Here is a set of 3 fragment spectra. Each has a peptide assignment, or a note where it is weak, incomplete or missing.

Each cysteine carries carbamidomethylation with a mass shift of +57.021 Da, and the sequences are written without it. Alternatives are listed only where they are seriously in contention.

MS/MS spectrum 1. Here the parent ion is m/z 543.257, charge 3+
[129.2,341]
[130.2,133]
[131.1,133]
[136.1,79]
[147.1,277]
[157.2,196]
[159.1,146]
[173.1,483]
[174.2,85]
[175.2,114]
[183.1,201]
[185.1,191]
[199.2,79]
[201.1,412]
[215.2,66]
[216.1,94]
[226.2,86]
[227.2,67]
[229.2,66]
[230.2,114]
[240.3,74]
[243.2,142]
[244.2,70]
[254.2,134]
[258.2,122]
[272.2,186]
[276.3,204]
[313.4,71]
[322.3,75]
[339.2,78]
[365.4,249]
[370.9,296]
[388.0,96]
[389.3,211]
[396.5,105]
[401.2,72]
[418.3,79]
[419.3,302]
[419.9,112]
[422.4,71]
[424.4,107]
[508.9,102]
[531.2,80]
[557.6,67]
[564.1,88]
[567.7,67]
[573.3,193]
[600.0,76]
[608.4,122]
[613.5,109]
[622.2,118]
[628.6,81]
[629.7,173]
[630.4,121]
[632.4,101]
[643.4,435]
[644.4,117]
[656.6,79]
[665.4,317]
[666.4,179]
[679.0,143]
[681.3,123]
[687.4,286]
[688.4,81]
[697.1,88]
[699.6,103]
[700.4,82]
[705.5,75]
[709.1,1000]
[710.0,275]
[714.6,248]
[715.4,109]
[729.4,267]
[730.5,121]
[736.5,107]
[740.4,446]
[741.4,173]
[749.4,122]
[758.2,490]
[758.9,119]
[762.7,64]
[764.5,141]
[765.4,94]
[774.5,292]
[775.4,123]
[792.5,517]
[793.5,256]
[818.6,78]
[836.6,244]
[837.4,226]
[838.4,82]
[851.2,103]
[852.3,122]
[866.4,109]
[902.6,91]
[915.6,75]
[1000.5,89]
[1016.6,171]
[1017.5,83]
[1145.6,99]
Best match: ISALENSKNS[Phospho]DLEK (prob. 60%); alternatively ISALENS[Phospho]KNSDLEK (prob. 40%)
The doubt is over which residue is modified.
Protein: Serine/threonine-protein kinase tousled-like 2 (TLK2, Q86UE8)
Neutral mass: 1626.749 Da
What each peak is, taking the likeliest candidate: 129.2 [y1-H2O], 147.1 [y1], 173.1 [a2], 183.1 [b2-H2O], 201.1 [b2], 254.2 [b3-H2O], 272.2 [b3], 276.3 [y2], 389.3 [y3], 422.4 [b8++], 508.9 [y9-H3PO4++], 573.3 [y5-H3PO4 or y10-H3PO4++], 665.4 [y12-H3PO4++], 679.0 [y11++], 687.4 [y6-H3PO4], 688.4 [y6-H3PO4 M+1], 705.5 [y12-H2O++], 709.1 [y13-H3PO4++], 714.6 [y12++], 758.2 [y13++], 1000.5 [y8]

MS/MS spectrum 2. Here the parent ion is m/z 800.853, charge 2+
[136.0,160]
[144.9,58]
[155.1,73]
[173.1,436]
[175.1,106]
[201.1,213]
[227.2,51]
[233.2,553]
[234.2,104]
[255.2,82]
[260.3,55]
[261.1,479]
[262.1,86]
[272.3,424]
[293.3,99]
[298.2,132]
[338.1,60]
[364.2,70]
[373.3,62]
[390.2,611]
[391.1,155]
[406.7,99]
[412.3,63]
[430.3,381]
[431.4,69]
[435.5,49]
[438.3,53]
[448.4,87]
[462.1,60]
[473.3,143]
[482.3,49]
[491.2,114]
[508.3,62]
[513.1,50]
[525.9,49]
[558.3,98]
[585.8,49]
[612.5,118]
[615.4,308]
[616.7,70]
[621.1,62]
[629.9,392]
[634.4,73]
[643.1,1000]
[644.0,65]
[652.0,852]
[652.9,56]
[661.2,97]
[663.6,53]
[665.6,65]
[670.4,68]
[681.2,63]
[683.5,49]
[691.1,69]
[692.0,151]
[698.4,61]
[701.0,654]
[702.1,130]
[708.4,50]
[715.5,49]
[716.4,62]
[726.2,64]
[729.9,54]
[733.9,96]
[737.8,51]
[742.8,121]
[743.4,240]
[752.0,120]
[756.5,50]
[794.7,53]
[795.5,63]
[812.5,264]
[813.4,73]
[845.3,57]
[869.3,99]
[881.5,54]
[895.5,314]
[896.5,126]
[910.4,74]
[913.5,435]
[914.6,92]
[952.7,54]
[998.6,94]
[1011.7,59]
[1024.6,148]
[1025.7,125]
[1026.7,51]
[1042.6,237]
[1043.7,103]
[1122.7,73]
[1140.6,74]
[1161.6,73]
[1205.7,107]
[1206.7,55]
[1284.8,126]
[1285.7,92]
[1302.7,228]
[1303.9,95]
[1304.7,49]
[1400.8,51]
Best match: AEPYETS[Phospho]QGKGTPR (prob. 98%)
Formula: C64H102N19O27P
Calculated monoisotopic mass: 1599.6930 Da
Cleavages seen: 11 of 13
Protein: Serine/threonine-protein kinase tousled-like 2 (TLK2, Q86UE8)
Neutral mass: 1599.691 Da
Stretches of unproven order: A1-E2, E5-T6
What each peak is: 136.0 [imm. Y], 173.1 [a2], 175.1 [y1], 201.1 [b2], 255.2 [y2-NH3], 272.3 [y2], 298.2 [b3], 373.3 [y3], 412.3 [y4-H2O], 430.3 [y4], 431.4 [y4 M+1], 558.3 [y5], 615.4 [y6], 652.0 [y12-H3PO4++], 692.0 [y12-H2O++], 701.0 [y12++], 716.4 [y13-H3PO4++], 743.4 [y7], 752.0 [parent-H3PO4++], 812.5 [y8-H3PO4], 813.4 [y8-H3PO4 M+1], 910.4 [y8], 913.5 [y9-H3PO4], 914.6 [y9-H3PO4 M+1], 1042.6 [y10-H3PO4], 1043.7 [y10-H3PO4 M+1], 1140.6 [y10], 1205.7 [y11-H3PO4], 1206.7 [y11-H3PO4 M+1], 1302.7 [y12-H3PO4], 1303.9 [y12-H3PO4 M+1], 1400.8 [y12]

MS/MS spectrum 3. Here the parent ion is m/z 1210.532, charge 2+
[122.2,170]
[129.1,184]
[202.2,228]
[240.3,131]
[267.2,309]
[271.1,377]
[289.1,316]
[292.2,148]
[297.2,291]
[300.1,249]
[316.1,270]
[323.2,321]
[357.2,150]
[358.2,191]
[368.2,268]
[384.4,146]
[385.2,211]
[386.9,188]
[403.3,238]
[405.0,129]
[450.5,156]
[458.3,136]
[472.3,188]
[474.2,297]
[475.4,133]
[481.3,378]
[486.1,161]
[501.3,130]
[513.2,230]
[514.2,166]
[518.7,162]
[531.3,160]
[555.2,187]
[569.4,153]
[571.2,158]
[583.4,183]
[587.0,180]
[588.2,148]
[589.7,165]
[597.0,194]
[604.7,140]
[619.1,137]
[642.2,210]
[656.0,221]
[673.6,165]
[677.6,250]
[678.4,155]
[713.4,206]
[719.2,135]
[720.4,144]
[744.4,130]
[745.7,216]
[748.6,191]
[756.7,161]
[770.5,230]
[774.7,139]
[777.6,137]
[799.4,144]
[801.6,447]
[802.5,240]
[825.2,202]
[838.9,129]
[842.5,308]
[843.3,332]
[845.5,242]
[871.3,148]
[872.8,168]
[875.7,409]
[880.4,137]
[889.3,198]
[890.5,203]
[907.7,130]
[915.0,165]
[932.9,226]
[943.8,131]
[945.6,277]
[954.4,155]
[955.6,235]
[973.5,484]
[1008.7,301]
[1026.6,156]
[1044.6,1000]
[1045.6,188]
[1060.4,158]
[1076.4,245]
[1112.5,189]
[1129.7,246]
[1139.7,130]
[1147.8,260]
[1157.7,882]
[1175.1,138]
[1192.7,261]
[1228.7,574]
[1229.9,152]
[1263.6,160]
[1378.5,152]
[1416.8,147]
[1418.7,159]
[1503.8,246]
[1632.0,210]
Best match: KSVSTSSPAGAAIASTSGASNNSSS[Phospho]N (prob. 90%); alternatively KSVSTSSPAGAAIASTSGASNNSS[Phospho]SN (prob. 5%)
The doubt is over which residue is modified.
Formula: C91H155N30O45P
Calculated monoisotopic mass: 2419.0500 Da
Cleavages seen: 11 of 25
Protein: Serine/threonine-protein kinase tousled-like 2 (TLK2, Q86UE8)
Neutral mass: 2419.049 Da
Stretches of unproven order: K1-A9, G10-A11, S15-T16, G18-A19, S20-N21, S25-N26
What each peak is, taking the likeliest candidate: 202.2 [y2-H3PO4], 289.1 [y3-H3PO4], 297.2 [b3-H2O], 300.1 [y2], 384.4 [b4-H2O], 385.2 [b4-NH3], 474.2 [y4], 571.2 [y5-NH3], 588.2 [y5], 843.3 [y8-NH3], 845.5 [b9], 945.6 [a11], 955.6 [b11-H2O], 973.5 [b11], 1026.6 [b12-H2O], 1044.6 [b12], 1045.6 [b12 M+1], 1129.7 [a13], 1139.7 [b13-H2O], 1157.7 [b13], 1228.7 [b14], 1229.9 [b14 M+1], 1263.6 [y13], 1416.8 [b16], 1503.8 [b17], 1632.0 [b19]

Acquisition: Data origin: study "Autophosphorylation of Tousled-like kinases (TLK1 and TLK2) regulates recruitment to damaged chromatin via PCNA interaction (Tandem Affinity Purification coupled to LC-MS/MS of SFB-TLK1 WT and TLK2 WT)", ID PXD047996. The sample was taken from Homo sapiens. The study asks how Tousled-like kinases TLK1 and TLK2 are recruited to damaged chromatin. This dataset holds tandem affinity purification mass spectrometry of tagged wild-type TLK1 and TLK2 expressed in HEK293T cells to identify their interaction partners. Tandem mass spectra were obtained on Orbitrap Fusion. Low-resolution MS/MS; allow 0.5 m/z on fragment masses.